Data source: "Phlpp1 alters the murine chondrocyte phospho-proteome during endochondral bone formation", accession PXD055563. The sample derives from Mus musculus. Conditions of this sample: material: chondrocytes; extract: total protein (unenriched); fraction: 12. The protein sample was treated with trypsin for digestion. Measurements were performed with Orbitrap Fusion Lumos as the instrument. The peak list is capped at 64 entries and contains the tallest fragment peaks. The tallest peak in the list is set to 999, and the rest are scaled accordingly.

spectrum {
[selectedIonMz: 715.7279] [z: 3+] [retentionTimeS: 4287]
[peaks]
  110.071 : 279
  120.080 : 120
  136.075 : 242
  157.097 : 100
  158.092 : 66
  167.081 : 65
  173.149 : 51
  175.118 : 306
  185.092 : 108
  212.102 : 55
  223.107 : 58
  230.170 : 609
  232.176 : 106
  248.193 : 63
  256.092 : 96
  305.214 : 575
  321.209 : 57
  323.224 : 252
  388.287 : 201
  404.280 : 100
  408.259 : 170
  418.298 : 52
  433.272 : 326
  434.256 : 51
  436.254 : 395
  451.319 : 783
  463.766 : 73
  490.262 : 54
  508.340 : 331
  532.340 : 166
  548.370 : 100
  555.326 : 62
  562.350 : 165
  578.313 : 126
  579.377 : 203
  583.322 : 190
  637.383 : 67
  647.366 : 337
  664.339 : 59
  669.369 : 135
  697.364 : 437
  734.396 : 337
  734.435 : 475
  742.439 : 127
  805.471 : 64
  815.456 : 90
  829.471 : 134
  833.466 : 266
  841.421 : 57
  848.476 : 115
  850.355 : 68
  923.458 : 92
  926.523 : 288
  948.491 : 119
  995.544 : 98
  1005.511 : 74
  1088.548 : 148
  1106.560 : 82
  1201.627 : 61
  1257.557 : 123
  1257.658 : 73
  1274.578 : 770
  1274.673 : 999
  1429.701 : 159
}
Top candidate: (+304.21)-QVDSVN(+0.98)GTLPSYQK(+304.21)
Assignment confidence: 0.99
PTMs: a TMTpro tag on the N-terminus, deamidation on N6 and a TMTpro tag on K14 | Elemental formula: C82[13C]14H155N19[15N]4O31 | Mass error: +0.4 ppm | Explained intensity: 37% | Bonds covered: 13 of 13 | Neutral mass: 2144.162 Da
Fragment ions: 451.32 y1, 579.38 y2, 742.44 y3, 829.47 y4, 926.52 y5, 463.77 y5++, 433.27 b1, 532.34 b2, 647.37 b3, 734.40 b4, 833.47 b5, 948.49 b6, 1005.51 b7, 1106.56 b8, 562.35 y2-NH3, 815.46 b5-H2O, 1088.55 b8-H2O, 1201.63 b9-H2O, 805.47 a5, 136.08 Y immonium, 305.21 intact tag